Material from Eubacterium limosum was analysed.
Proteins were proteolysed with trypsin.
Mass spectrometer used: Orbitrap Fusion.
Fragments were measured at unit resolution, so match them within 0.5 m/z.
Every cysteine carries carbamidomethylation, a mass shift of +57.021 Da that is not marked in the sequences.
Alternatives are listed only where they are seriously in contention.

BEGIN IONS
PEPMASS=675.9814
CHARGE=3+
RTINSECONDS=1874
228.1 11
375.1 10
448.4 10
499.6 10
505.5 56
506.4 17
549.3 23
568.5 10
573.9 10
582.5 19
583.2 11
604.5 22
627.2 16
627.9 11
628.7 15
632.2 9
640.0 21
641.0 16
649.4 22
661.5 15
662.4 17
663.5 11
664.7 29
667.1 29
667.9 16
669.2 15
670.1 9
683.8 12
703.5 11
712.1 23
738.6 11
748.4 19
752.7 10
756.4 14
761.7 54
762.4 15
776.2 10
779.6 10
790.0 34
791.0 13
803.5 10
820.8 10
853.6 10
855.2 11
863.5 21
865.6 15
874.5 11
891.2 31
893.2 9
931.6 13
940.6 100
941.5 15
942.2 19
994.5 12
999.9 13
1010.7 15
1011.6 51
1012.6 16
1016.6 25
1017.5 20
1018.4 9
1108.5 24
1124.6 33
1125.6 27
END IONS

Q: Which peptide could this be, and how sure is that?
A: KYDFSDPYFDSGVGMAVK [99%]

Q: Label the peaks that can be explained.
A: 448.4: y4, 505.5: y5, 506.4: y5 iso1, 582.5: b9++, 604.5: y6, 640.0: b10++, 661.5: y7, 712.1: b12++, 748.4: y8, 756.4: b6, 761.7: b13++, 790.0: b14++, 853.6: b7, 863.5: y9, 891.2: b16++, 940.6: b17++, 1010.7: y10, 1016.6: b8, 1017.5: b8 iso1

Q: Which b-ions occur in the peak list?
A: b6, b7, b8, b9, b10, b12, b13, b14, b16 and b17.

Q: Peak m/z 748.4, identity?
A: The signal at m/z 748.4 corresponds to y8, namely the last 8 residues (SGVGMAVK), charge 1+.